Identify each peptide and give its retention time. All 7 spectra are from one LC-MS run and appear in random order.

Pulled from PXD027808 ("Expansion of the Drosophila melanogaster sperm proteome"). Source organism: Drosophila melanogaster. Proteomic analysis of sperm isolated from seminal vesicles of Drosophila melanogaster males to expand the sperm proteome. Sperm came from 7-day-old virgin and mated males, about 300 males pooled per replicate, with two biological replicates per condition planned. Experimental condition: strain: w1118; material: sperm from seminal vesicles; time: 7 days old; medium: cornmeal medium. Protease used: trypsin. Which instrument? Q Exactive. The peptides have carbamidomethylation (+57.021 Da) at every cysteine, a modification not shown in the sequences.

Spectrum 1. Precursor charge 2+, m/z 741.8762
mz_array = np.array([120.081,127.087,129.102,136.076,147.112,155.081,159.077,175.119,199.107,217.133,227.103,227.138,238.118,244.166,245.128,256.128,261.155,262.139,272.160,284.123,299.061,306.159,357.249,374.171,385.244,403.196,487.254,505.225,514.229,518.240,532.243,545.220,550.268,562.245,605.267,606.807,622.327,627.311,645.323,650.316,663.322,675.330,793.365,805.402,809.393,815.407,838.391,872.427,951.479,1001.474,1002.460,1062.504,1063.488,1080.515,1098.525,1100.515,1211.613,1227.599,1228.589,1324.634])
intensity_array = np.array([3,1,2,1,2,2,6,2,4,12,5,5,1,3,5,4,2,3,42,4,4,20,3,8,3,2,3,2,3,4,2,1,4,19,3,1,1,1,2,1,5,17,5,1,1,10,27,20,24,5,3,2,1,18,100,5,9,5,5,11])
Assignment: TGLLPEGPLSPDMR
Reliability: high
Next best: nothing close
Peaks accounted for: [(1098.53, "y10"), (272.16, "b3"), (306.16, "y2"), (872.43, "y8"), (1080.52, "y10-H2O"), (815.41, "y7"), (1211.61, "y11"), (159.08, "b2"), (1001.47, "y9"), (227.10, "int PE"), (518.24, "y4"), (199.11, "int PE-CO"), (284.12, "int PEG"), (357.25, "a4"), (605.27, "y5"), (244.17, "a3"), (385.24, "b4"), (175.12, "y1"), (155.08, "int GP"), (127.09, "int GP-CO")]
Recorded at 71.9 min

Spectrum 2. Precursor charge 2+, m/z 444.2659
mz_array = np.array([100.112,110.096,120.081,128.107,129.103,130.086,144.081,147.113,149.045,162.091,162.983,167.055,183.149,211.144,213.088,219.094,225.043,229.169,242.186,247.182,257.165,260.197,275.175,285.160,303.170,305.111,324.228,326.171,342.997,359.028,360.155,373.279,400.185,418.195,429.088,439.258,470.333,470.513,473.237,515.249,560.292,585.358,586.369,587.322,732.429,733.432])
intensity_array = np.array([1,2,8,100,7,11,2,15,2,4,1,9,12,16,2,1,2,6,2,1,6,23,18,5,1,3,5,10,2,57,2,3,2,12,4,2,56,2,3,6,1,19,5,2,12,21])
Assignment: [Acetyl]-LFDPIIK
Reliability: high
Next best: nothing close
Peaks accounted for: [(128.11, "a1"), (470.33, "y4"), (260.20, "y2"), (585.36, "y5"), (275.18, "a2"), (211.14, "int PI"), (147.11, "y1"), (732.43, "y6"), (183.15, "int PI-CO"), (418.20, "b3"), (130.09, "y1-NH3"), (326.17, "int DPI"), (120.08, "F immonium"), (129.10, "y1-H2O"), (515.25, "b4"), (324.23, "int PII"), (285.16, "b2-H2O"), (473.24, "int FDPI"), (373.28, "y3"), (242.19, "y2-H2O"), (360.16, "int FDP"), (213.09, "int DP"), (400.19, "b3-H2O"), (439.26, "int DPII"), (303.17, "b2")]
Recorded at 82.4 min

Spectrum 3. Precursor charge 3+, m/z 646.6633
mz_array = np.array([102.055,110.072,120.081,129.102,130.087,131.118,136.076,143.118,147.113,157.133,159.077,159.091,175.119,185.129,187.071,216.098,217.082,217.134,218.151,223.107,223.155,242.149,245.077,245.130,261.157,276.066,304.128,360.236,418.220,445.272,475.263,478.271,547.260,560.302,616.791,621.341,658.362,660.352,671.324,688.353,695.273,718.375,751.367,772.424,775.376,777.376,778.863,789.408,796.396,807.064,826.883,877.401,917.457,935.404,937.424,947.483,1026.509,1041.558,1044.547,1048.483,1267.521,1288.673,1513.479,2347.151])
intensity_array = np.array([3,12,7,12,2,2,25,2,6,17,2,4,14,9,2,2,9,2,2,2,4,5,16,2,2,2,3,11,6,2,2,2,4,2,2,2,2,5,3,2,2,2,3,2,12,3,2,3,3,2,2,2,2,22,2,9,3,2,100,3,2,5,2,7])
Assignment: AIYSAGSPFPPVEFN[Deamidated]GKR
Reliability: very high
Next best: nothing close
Peaks accounted for: [(1044.55, "y9"), (136.08, "Y immonium"), (157.13, "a2"), (175.12, "y1"), (360.24, "y3"), (185.13, "b2"), (947.48, "y8"), (120.08, "F immonium"), (1288.67, "y11"), (102.06, "E immonium"), (751.37, "y6"), (217.13, "int PF-CO"), (159.08, "int SA"), (475.26, "y4"), (216.10, "int SAG"), (245.13, "int PF"), (688.35, "y12++")]
Recorded at 69.2 min

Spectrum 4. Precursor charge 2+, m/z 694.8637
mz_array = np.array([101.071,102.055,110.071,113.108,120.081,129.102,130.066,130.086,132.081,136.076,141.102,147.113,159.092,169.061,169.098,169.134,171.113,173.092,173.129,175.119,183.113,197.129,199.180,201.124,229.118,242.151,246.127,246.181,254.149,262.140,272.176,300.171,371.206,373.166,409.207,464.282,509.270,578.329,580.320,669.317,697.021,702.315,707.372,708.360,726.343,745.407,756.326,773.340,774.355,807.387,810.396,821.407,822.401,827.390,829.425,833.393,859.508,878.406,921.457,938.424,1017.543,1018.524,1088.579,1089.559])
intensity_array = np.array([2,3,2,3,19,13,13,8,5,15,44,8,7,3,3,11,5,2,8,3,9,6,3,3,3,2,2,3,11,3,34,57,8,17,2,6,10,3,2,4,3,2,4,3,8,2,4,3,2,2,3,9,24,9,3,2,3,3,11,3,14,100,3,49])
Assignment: LWAPVN[Deamidated]ENFAVK
Reliability: high
Next best: nothing close
Peaks accounted for: [(1018.52, "y9"), (300.17, "b2"), (1089.56, "y10"), (141.10, "int AP-CO"), (272.18, "a2"), (822.40, "y7"), (120.08, "F immonium"), (129.10, "y1-H2O"), (921.46, "y8"), (169.13, "int PV-CO"), (147.11, "y1"), (371.21, "b3"), (130.09, "y1-NH3"), (159.09, "W immonium"), (197.13, "int PV"), (464.28, "y4"), (171.11, "int AV"), (707.37, "y6"), (246.18, "y2"), (578.33, "y5"), (102.06, "E immonium"), (169.10, "int AP")]
Recorded at 71.0 min

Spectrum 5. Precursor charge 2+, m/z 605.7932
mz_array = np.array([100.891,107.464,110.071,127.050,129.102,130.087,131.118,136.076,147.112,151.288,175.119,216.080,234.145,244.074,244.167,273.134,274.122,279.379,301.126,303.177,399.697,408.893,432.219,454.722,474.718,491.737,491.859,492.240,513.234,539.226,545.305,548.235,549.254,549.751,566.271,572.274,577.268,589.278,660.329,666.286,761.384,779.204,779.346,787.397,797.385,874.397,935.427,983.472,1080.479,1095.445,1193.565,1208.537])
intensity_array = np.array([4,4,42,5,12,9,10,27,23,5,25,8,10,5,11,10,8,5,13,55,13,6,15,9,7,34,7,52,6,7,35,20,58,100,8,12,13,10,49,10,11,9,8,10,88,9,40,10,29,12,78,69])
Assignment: LN[Deamidated]GQHDLEQR
Reliability: very high
Next best: nothing close
Peaks accounted for: [(797.39, "y6"), (549.25, "y9++"), (303.18, "y2"), (660.33, "y5"), (110.07, "H immonium"), (545.31, "y4"), (491.74, "y8++"), (1080.48, "y9-NH3"), (175.12, "y1"), (432.22, "y3"), (666.29, "b6")]
Recorded at 32.7 min

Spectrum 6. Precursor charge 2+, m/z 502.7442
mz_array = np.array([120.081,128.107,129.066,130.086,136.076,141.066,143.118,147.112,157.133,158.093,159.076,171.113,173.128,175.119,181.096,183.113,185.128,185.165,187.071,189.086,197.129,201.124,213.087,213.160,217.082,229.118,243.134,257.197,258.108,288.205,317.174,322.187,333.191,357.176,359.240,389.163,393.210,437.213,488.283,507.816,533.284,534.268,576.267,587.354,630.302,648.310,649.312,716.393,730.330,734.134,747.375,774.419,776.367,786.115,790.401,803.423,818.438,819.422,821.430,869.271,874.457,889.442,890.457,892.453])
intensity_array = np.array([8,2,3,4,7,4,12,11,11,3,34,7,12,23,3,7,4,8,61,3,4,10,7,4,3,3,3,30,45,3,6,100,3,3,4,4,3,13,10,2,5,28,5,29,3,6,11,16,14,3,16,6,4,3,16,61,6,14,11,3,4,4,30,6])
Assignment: DAAVNPN[Deamidated]FR
Reliability: very high
Next best: nothing close
Peaks accounted for: [(322.19, "y2"), (187.07, "b2"), (258.11, "b3"), (159.08, "a2"), (534.27, "y4"), (175.12, "y1"), (747.38, "y6"), (437.21, "y3"), (143.12, "int AV-CO"), (120.08, "F immonium"), (213.09, "int PN[Deamidated]"), (171.11, "int AV"), (648.31, "y5"), (158.09, "y1-NH3"), (357.18, "b4")]
Recorded at 44.6 min

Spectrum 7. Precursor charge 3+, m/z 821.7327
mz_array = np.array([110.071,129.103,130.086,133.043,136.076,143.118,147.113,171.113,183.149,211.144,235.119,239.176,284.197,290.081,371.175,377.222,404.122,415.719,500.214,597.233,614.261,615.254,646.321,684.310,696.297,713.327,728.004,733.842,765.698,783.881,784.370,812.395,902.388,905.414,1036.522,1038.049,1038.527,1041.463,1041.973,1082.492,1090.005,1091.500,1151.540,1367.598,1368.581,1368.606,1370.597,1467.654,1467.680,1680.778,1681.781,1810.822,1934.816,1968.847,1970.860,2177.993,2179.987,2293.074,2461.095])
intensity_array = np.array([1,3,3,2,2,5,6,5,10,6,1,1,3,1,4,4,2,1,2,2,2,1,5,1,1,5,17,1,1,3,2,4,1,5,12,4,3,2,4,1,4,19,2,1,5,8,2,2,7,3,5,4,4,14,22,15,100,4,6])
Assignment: GLIPLCENVVGCN[Deamidated]SFRPGDMVK
Reliability: high
Next best: nothing close
Peaks accounted for: [(2179.99, "y19"), (1036.52, "y9"), (183.15, "int IP-CO"), (1368.61, "y12"), (1467.68, "y13"), (211.14, "int IP"), (147.11, "y1"), (143.12, "a2"), (171.11, "b2"), (713.33, "int PLCENV"), (905.41, "y16++"), (646.32, "y6"), (1681.78, "y15 isotope"), (1041.97, "y18++"), (371.18, "int PLC"), (377.22, "y3"), (2293.07, "y20"), (783.88, "y14++"), (1680.78, "y15"), (284.20, "b3"), (129.10, "y1-H2O"), (130.09, "y1-NH3"), (614.26, "int PLCEN"), (1151.54, "y10"), (133.04, "C(cam) immonium"), (500.21, "int PLCE"), (404.12, "int CEN"), (290.08, "int CE")]
Recorded at 78.1 min